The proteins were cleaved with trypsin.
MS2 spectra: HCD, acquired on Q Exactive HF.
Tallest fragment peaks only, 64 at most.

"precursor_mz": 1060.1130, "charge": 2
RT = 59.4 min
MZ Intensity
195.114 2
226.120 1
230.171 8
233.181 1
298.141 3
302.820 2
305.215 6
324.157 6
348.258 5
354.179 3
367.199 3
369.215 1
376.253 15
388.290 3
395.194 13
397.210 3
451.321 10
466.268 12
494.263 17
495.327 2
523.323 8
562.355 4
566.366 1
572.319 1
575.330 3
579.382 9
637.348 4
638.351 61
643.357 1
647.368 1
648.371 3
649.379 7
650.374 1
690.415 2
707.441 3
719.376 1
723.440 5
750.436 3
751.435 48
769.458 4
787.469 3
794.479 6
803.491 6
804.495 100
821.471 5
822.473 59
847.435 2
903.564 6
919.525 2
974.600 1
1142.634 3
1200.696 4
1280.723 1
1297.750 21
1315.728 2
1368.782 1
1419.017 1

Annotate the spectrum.
int. PP = 195.114; int. PQ = 226.120; int. PEA = 298.141; cleaved tag = 305.215; int. PPE = 324.157; a1 = 348.258; int. PQQ = 354.179; b1 = 376.253; int. APPE = 395.194; int. DLAP = 397.210; y1 = 451.321; int. PPEAV = 494.263; a2 = 495.327; b2 = 523.323; y2-NH3 = 562.355; y2 = 579.382; b3 = 638.351; y9++ = 649.379; y3-NH3 = 690.415; y3 = 707.441; a4 = 723.440; b4 = 751.435; y4-NH3 = 787.469; a5 = 794.479; y4 = 804.495; b5 = 822.473; y5 = 903.564; b6 = 919.525; y6 = 974.600; y8 = 1200.696; y9-NH3 = 1280.723; y9 = 1297.750; b10 = 1315.728; y10 = 1368.782

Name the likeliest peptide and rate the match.
  [+304.2071]-AFDLAPPEAVPQQK[+304.2071] - 99%

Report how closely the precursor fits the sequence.
m/z calculated: 1060.1058. Resulting error: +6.8 ppm.

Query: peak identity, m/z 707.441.
m/z 707.441 is identified as y3, representing the last 3 residues (QQK), charge 1+.

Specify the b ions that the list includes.
b1, b2, b3, b4, b5, b6 and b10.

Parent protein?
Phosphopentomutase (Pgm2, Q7TSV4), residues 277 to 290.